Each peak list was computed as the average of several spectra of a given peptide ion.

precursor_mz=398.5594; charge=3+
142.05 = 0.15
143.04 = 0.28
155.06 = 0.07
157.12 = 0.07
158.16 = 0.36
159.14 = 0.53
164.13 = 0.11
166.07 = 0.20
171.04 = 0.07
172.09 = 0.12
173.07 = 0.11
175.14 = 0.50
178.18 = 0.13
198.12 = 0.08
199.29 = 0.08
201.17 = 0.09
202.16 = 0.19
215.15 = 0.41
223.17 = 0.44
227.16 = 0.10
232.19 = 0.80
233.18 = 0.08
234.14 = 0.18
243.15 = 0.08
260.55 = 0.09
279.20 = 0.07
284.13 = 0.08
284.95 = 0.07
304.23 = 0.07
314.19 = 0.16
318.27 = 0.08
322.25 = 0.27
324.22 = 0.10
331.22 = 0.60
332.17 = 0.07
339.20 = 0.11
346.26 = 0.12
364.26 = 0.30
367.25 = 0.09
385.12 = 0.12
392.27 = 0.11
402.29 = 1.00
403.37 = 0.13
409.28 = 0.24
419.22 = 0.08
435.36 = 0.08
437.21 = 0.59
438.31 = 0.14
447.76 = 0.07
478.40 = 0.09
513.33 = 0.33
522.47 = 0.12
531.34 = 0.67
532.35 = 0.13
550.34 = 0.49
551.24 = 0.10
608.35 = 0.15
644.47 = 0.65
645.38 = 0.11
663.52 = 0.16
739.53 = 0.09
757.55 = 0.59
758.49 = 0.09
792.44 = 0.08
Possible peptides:
1) N(deam)ALHLLEAVGR (99%)
Molecular formula: C52H88N16O16
Calculated monoisotopic mass: 1192.6564 Da
Explained intensity: 59%
Order taken from the database: N1-L3
Peak assignments:
  157.12 y1-H2O
  158.16 y1-NH3
  159.14 a2
  175.14 y1
  232.19 y2
  331.22 y3
  402.29 y4
  403.37 y4 isotope
  409.28 a4
  419.22 b4-H2O
  437.21 b4
  438.31 b4 isotope
  447.76 y8^2+
  531.34 y5
  550.34 b5
  551.24 b5 isotope
  644.47 y6
  645.38 y6 isotope
  663.52 b6
  739.53 y7-H2O
  757.55 y7
  758.49 y7 isotope
  792.44 b7

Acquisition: In terms of species, the sample is from Zea mays. Ion dissociation was performed by HCD. MS2 resolution: low (0.5 m/z tolerance).